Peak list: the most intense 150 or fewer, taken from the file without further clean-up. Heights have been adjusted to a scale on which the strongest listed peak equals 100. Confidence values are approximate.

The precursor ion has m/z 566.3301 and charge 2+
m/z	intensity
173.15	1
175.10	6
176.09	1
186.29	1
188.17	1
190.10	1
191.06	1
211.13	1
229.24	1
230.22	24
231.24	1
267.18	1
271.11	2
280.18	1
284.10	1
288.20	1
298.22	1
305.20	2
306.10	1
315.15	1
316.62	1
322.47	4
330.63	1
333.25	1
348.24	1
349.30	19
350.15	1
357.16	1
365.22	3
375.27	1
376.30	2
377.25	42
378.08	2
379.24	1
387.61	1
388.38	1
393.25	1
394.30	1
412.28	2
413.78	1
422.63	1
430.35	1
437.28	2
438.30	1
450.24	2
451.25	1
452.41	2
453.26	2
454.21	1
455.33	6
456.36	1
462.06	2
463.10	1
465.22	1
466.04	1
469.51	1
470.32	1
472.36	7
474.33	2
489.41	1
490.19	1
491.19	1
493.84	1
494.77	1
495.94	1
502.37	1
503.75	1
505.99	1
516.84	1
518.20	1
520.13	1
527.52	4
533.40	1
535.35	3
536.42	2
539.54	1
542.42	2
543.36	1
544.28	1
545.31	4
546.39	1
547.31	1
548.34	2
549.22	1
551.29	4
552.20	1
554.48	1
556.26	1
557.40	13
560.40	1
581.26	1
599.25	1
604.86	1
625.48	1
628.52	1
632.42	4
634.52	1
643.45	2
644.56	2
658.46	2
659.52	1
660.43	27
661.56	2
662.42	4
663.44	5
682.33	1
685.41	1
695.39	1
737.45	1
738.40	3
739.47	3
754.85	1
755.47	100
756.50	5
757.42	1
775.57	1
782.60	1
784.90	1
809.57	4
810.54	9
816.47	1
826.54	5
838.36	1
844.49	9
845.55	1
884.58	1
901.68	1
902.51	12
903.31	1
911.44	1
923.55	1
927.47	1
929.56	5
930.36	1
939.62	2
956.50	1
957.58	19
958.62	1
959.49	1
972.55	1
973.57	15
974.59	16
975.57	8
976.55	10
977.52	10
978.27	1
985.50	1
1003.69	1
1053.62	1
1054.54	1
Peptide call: [+229.1629]-FPWPSLR
Confidence in the match: 99%
Elemental formula: C53[13C]4H83N12[15N]O11
Monoisotopic mass: 1130.6440 Da
Cleavages seen: 5 of 6
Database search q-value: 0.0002
Organism: Homo sapiens
Residues whose order the peaks leave open: P4-S5
Annotated peaks: 175.10 y1 | 349.30 a1 | 377.25 b1 | 378.08 b1 isotope | 455.33 y4-NH3 | 472.36 y4 | 557.40 prec-H2O^2+ | 632.42 a3 | 658.46 y5 | 659.52 y5 isotope | 660.43 b3 | 661.56 b3 isotope | 738.40 y6-NH3 | 755.47 y6 | 756.50 y6 isotope | 826.54 b5-H2O | 844.49 b5 | 845.55 b5 isotope | 929.56 a6 | 957.58 b6 | 958.62 b6 isotope

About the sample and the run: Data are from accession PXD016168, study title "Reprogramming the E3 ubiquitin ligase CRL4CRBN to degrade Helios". Biological source: Homo sapiens. Conditions of this sample: run type: fraction series; strain: Jurkat; material: cells; health: T-cell acute lymphoblastic leukemia cell line; time: 4 hours; tmt channels: vehicle (DMSO) x3, ALV1 1 µM, ALV2 1 µM; fraction: 8. Protease: trypsin. Acquisition: CID on Orbitrap Fusion Lumos. Fragment m/z values are accurate only to about 0.5.